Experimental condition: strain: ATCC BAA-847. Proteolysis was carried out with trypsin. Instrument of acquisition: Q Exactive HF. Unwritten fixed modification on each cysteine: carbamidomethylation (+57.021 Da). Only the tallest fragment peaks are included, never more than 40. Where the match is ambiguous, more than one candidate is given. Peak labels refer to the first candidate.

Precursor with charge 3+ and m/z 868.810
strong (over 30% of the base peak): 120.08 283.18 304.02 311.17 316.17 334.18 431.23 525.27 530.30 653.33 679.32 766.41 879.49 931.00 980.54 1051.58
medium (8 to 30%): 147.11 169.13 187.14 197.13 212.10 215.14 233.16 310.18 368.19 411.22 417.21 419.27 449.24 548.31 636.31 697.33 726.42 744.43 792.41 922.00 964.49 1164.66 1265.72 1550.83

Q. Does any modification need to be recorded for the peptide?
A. Modifications to report: none.

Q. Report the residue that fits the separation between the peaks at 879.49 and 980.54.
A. The residue mass of threonine (T) is 101.05, which matches the gap of 101.05.

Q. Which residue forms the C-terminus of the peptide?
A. Residue: lysine (K).

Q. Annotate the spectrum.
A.
y1 +K 147.11
y2 +Y 310.18
y3 +T 411.22
y4 +N 525.27
y5 +Q 653.33
y6 +L 766.41
y7 +L 879.49
y8 +T 980.54
y9 +A 1051.58
y10 +I 1164.66
y11 +T 1265.72
y14 +GPM 1550.83
y18++ 931.00
b3 +VSF 334.18
b5 +IT 548.31
b7 +PV 744.43
y5-NH3 636.31
y18-H2O++ 922.00
b3-H2O 316.17
b5-H2O 530.30
b7-H2O 726.42
int PV-CO 169.13
int IT-CO 187.14
int PV 197.13
int PGG 212.10
int IT 215.14
int VPGG 311.17
int PGGVG 368.19
int MTIA 417.21
int SFIT 449.24
imm F 120.08

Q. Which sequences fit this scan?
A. VSFITPVPGGVGPMTIATLLQNTYK (almost certain)

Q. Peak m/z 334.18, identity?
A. That's b3 at m/z 334.18, in other words the first 3 residues (VSF), charge 1+.

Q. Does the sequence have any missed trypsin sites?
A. No site was missed.

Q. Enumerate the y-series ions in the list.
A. y1, y2, y3, y4, y5, y6, y7, y8, y9, y10, y11, y14 and y18.

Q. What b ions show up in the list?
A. b3, b5 and b7.